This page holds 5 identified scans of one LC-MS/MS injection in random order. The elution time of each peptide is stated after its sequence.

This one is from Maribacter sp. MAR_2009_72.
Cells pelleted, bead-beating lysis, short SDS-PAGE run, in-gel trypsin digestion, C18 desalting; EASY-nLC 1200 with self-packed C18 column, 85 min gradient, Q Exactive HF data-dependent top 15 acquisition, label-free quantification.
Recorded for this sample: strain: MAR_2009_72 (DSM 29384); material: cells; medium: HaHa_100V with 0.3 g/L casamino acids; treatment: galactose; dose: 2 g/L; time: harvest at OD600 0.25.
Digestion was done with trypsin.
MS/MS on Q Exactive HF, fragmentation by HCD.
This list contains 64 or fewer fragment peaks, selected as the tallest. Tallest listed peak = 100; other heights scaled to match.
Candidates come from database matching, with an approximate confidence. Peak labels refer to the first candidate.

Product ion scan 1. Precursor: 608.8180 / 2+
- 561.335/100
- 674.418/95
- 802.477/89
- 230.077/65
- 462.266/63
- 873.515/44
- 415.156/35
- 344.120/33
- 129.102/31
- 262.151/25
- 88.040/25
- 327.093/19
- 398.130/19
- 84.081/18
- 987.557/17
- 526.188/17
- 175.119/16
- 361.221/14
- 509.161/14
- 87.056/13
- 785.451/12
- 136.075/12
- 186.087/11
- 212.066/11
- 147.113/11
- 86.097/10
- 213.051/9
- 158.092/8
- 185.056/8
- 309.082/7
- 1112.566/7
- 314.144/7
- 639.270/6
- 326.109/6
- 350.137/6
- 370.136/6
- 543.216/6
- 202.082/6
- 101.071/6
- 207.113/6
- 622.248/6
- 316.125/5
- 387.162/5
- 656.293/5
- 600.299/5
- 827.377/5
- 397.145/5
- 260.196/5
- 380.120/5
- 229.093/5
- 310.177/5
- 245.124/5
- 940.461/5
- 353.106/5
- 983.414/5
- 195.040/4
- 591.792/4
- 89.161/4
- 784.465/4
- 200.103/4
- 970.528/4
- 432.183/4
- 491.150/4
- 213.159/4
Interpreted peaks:
m/z 175.119: y1
m/z 262.151: y2
m/z 361.221: y3
m/z 462.266: y4
m/z 561.335: y5
m/z 674.418: y6
m/z 802.477: y7
m/z 873.515: y8
m/z 987.557: y9
m/z 230.077: b2
m/z 344.120: b3
m/z 415.156: b4
m/z 543.216: b5
m/z 656.293: b6
m/z 158.092: y1-NH3
m/z 245.124: y2-NH3
m/z 784.465: y7-H2O
m/z 785.451: y7-NH3
m/z 970.528: y9-NH3
m/z 212.066: b2-H2O
m/z 213.051: b2-NH3
m/z 326.109: b3-H2O
m/z 327.093: b3-NH3
m/z 397.145: b4-H2O
m/z 398.130: b4-NH3
m/z 526.188: b5-NH3
m/z 639.270: b6-NH3
m/z 88.040: a1
m/z 202.082: a2
m/z 316.125: a3
m/z 387.162: a4
m/z 600.299: precursor-NH3 2+
m/z 186.087: int(NA)
m/z 200.103: int(AQ)
m/z 213.159: int(IV)
m/z 229.093: int(NN)
m/z 314.144: int(NAQ)
m/z 86.097: imm. L/I
m/z 87.056: imm. N
m/z 101.071: imm. Q
Match: DNNAQIVTVSR (99%)
Elution time: 32.1 minutes

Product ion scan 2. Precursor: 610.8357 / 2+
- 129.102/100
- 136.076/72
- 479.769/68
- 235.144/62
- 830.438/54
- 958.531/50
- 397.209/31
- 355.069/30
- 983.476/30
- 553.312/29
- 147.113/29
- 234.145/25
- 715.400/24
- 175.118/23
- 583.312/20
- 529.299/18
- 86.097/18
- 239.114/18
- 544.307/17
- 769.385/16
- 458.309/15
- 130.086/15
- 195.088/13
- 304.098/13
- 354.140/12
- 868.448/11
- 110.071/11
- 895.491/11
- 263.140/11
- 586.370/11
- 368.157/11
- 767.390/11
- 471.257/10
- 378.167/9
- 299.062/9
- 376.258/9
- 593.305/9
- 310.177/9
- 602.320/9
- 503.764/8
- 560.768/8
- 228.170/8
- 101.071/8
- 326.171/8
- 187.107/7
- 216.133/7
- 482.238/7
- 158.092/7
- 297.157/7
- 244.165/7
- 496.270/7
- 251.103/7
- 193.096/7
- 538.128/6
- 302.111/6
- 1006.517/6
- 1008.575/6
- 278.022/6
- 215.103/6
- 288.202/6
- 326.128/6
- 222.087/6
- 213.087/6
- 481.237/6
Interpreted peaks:
m/z 175.118: y1
m/z 288.202: y2
m/z 458.309: y4
m/z 586.370: y5
m/z 715.400: y6
m/z 830.438: y7
m/z 958.531: y8
m/z 479.769: y8 2+
m/z 529.299: y9 2+
m/z 263.140: b2
m/z 158.092: y1-NH3
m/z 471.257: y8-NH3 2+
m/z 235.144: a2
m/z 602.320: precursor-NH3 2+
m/z 228.170: int(VK)
m/z 86.097: imm. L/I
m/z 101.071: imm. Q
m/z 136.076: imm. Y
Match: YVKDEQGIIR (99%)
Probable co-eluting peptide: THDVSISGSYR (2+, m/z 611.30): b2 239.114, b3 354.140, y4 482.238, y7 769.385, y8 868.448, y9 983.476
Elution time: 24.2 minutes

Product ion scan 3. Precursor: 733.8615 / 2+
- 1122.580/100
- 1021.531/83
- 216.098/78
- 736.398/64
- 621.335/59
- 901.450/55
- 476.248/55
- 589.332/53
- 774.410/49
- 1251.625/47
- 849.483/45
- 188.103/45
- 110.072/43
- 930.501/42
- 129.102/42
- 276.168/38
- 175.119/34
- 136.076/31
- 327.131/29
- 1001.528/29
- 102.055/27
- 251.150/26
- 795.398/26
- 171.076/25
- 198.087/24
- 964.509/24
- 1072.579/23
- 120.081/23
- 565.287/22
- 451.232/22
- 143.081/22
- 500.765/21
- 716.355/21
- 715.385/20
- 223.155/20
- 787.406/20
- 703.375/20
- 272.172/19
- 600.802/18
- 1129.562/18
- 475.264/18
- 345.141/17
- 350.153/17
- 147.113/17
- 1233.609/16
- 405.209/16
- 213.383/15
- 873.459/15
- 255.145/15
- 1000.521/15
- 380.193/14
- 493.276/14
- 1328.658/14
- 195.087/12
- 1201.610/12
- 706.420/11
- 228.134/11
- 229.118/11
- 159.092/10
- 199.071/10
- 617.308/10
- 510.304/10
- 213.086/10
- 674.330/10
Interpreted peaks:
m/z 175.119: y1
m/z 276.168: y2
m/z 405.209: y3
m/z 476.248: y4
m/z 589.332: y5
m/z 736.398: y6
m/z 849.483: y7
m/z 964.509: y8
m/z 1021.531: y9
m/z 1122.580: y10
m/z 1251.625: y11
m/z 216.098: b2
m/z 345.141: b3
m/z 1233.609: y11-H2O
m/z 617.308: y11-H2O 2+
m/z 198.087: b2-H2O
m/z 199.071: b2-NH3
m/z 327.131: b3-H2O
m/z 188.103: a2
m/z 229.118: int(DL)
m/z 102.055: imm. E
m/z 120.081: imm. F
Match: NTETGDLFIAETR (99%)
Elution time: 50.6 minutes

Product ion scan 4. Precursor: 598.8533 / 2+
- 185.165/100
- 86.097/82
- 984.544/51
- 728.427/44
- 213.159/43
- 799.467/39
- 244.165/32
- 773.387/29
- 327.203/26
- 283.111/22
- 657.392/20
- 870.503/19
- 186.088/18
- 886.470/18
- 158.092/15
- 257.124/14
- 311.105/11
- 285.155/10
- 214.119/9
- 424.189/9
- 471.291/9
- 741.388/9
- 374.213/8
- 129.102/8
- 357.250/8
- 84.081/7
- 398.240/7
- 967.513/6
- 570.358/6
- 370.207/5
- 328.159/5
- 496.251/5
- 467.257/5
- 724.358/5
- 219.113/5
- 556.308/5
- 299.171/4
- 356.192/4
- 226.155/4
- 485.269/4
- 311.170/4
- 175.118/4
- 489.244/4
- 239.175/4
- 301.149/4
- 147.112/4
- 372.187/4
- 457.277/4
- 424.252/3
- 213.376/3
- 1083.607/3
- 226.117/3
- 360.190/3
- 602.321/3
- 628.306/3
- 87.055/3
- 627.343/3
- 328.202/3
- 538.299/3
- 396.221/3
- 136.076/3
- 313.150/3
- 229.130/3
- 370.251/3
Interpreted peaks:
m/z 147.112: y1
m/z 244.165: y2
m/z 357.250: y3
m/z 471.291: y4
m/z 570.358: y5
m/z 657.392: y6
m/z 728.427: y7
m/z 799.467: y8
m/z 870.503: y9
m/z 984.544: y10
m/z 1083.607: y11
m/z 213.159: b2
m/z 327.203: b3
m/z 398.240: b4
m/z 627.343: b7
m/z 129.102: y1-H2O
m/z 226.155: y2-H2O
m/z 967.513: y10-NH3
m/z 185.165: a2
m/z 158.092: int(NA-CO)
m/z 186.088: int(NA)
m/z 214.119: int(VN)
m/z 257.124: int(NAA)
m/z 285.155: int(VNA)
m/z 301.149: int(SVN)
m/z 328.159: int(NAAA)
m/z 356.192: int(VNAA)
m/z 372.187: int(ASVN)
m/z 424.252: int(VNLP)
m/z 84.081: imm. K-NH3
m/z 86.097: imm. L/I
m/z 87.055: imm. N
Match: IVNAAASVNLPK (99%)
Elution time: 36.4 minutes

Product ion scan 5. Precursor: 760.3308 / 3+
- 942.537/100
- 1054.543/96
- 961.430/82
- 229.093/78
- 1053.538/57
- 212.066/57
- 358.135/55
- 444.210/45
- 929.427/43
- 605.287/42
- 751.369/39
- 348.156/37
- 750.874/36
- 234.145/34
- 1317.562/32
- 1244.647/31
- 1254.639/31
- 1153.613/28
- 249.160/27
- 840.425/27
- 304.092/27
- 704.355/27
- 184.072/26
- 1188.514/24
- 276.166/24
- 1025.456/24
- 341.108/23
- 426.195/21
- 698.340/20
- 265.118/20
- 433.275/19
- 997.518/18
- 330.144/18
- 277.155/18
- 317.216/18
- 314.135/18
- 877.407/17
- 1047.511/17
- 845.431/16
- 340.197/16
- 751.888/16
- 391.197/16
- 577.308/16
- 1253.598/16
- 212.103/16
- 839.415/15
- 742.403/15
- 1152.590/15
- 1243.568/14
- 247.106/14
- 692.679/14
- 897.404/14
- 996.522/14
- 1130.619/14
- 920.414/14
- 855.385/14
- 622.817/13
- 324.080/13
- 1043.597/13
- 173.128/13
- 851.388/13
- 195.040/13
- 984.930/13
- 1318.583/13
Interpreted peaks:
m/z 234.145: y2
m/z 605.287: y5
m/z 704.355: y6
m/z 851.388: y7
m/z 426.195: y7 2+
m/z 1025.456: y9
m/z 1188.514: y10
m/z 1317.562: y11
m/z 855.385: y14 2+
m/z 961.430: y16 2+
m/z 229.093: b2
m/z 358.135: b3
m/z 920.414: y8-H2O
m/z 929.427: y16-CH4SO 2+
m/z 212.066: b2-NH3
m/z 341.108: b3-NH3
m/z 330.144: a3
m/z 314.135: int(PDT)
Match: NNEPDTYKEYSSM[+15.9949]VNEQSK (99%)
Elution time: 31.8 minutes